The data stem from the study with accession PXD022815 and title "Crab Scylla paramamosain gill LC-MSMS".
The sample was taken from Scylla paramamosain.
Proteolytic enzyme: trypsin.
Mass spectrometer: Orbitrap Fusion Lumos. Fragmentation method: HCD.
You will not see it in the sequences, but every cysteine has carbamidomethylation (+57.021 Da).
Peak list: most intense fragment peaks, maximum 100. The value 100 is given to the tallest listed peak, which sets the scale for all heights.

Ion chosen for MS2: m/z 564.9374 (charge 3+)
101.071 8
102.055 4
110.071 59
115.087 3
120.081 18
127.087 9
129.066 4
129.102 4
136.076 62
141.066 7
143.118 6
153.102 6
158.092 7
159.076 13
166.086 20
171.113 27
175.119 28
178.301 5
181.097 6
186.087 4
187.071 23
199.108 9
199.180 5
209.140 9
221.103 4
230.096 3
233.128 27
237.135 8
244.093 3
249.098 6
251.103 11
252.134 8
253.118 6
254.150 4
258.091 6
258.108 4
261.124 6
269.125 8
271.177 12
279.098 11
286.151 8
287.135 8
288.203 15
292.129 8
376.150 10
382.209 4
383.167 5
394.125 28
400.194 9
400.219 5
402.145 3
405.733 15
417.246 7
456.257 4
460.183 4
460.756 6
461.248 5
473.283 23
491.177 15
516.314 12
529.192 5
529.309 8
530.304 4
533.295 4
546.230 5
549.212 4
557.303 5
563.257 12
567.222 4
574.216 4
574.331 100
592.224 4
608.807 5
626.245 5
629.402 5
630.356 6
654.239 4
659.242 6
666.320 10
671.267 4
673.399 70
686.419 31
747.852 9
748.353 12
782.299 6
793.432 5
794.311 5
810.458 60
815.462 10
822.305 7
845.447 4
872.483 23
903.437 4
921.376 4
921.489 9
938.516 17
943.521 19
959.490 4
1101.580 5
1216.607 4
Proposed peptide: TPYDDYQHVTGQLR (prob. 99%)
Formula: C74H109N21O25
Theoretical neutral mass: 1691.7903 Da
Explained intensity: 67%
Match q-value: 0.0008
Fragment annotation:
* 101.071 = imm(Q)
* 110.071 = imm(H)
* 136.076 = imm(Y)
* 141.066 = internal TG-H2O
* 158.092 = y1-NH3
* 159.076 = internal TG
* 171.113 = a2
* 175.119 = y1
* 181.097 = b2-H2O
* 186.087 = internal GQ
* 199.108 = b2
* 209.140 = internal HV-CO
* 233.128 = internal PY-CO
* 237.135 = internal HV
* 251.103 = internal YD-CO
* 261.124 = internal PY
* 269.125 = internal TGQ-H2O
* 271.177 = y2-NH3
* 279.098 = internal YD
* 287.135 = internal TGQ
* 288.203 = y2
* 292.129 = internal YQ
* 376.150 = internal PYD
* 394.125 = internal YDD
* 400.219 = internal TGQL
* 405.733 = y7++
* 456.257 = y4-NH3
* 460.756 = y8-H2O++
* 461.248 = y8-NH3++
* 473.283 = y4
* 491.177 = internal PYDD
* 557.303 = y5-NH3
* 574.216 = b5-H2O
* 574.331 = y5
* 592.224 = b5
* 608.807 = y10++
* 654.239 = internal PYDDY
* 666.320 = y11++
* 673.399 = y6
* 747.852 = y12++
* 748.353 = y12++ iso1
* 782.299 = internal PYDDYQ
* 793.432 = y7-NH3
* 810.458 = y7
* 921.489 = y8-NH3
* 938.516 = y8
* 1101.580 = y9
* 1216.607 = y10